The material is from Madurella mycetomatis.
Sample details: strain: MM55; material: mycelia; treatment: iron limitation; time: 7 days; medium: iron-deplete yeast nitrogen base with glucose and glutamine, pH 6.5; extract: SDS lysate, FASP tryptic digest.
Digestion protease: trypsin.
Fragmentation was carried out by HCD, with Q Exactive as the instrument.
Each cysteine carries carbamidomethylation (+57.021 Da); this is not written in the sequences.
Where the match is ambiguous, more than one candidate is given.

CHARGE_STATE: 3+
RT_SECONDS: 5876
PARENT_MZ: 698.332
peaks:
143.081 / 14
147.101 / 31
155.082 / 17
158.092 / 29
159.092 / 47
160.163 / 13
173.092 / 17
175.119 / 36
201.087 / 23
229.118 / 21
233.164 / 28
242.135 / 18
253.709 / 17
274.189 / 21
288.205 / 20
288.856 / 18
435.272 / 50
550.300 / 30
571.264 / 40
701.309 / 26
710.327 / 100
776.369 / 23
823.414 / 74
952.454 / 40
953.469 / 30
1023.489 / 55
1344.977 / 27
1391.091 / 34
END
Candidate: NAWQAEIDAAAELCDFLR (prob. 99%)
Formula: C91H137N25O30S
Theoretical neutral mass: 2091.9684 Da
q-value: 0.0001
Protein's organism: Madurella mycetomatis
Precursor neutral mass: 2091.974 Da
Residues the ladder does not order: N1-A5, E6-A10
Interpreted peaks: 710.327 = y5 | 823.414 = y6 | 1023.489 = y8 | 435.272 = y3 | 159.092 = immonium W | 571.264 = b5 | 952.454 = y7 | 175.119 = y1 | 550.300 = y4 | 158.092 = a2 | 201.087 = AE internal | 229.118 = ID internal | 288.205 = y2 | 173.092 = AE-CO internal | 143.081 = AA internal